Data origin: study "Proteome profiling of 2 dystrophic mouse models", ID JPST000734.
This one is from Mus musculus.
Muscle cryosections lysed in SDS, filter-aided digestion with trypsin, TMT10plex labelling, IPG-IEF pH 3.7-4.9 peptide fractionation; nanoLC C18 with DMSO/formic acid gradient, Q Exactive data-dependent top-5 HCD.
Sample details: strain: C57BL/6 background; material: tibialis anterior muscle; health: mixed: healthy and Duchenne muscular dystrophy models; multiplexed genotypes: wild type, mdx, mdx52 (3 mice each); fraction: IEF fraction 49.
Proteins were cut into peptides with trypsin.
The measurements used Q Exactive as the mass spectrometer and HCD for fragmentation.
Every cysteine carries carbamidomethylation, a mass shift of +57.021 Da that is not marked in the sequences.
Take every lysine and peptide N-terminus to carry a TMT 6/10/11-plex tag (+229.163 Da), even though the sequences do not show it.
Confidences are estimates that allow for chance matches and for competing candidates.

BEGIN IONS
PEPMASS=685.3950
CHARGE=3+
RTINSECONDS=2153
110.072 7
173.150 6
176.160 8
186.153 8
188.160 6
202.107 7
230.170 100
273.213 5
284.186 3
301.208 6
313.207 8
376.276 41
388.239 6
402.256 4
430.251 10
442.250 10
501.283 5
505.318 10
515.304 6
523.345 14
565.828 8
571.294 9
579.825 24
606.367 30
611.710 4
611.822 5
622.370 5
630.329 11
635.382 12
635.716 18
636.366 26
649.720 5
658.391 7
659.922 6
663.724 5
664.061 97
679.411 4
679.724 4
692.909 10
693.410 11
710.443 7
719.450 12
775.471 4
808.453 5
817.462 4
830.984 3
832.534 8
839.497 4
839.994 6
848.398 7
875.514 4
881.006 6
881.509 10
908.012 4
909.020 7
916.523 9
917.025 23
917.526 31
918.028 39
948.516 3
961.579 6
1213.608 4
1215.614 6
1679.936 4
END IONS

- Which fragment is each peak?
  y1+ = 376.276, y2+ = 505.318, y3+ = 606.367, y4+ = 719.450, y5+ = 832.534, y6+ = 961.579, y7++ = 659.922, y8++ = 710.443, b6++ = 611.822, b2-CH4SO+ = 442.250, b3-CH4SO+ = 571.294, precursor-CH4SO+++ = 664.061, precursor-NH3+++ = 679.724, whole tag = 230.170

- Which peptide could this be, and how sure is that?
  - M(ox)EETKELITEK 99%

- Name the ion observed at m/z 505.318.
  That's y2+ at m/z 505.318, in other words the last 2 residues (EK), charge 1+.